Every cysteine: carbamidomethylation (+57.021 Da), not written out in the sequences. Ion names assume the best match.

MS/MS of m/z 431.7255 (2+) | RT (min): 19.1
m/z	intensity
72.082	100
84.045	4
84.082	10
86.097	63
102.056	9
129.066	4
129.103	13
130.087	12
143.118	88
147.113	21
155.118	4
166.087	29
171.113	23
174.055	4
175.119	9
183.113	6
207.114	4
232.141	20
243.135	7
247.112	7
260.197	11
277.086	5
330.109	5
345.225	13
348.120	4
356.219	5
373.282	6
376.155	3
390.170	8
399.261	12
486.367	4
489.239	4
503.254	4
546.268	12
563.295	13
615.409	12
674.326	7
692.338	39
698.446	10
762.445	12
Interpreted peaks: 84.045 immonium E-H2O, 86.097 immonium L/I, 102.056 immonium E, 143.118 a(2), 171.113 b(2), 175.119 y(1), 232.141 y(2), 243.135 internal LE, 330.109 internal EW[Dioxidation]-H2O, 345.225 y(3), 348.120 internal EW[Dioxidation], 546.268 y(4)-NH3, 563.295 y(4), 674.326 y(5)-H2O, 692.338 y(5)
Peptide call: GLEW[Dioxidation]LGR
Probability: 0.45
Close rivals: GLEW[Dioxidation]IGR, 0.45
Neutral mass: 861.436 Da

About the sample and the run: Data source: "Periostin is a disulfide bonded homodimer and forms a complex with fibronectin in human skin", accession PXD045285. The sample was taken from Homo sapiens. Sample conditions: material: skin; fraction: lower gel band. For digestion, trypsin was used. Instrument = Orbitrap Eclipse; fragmentation = HCD.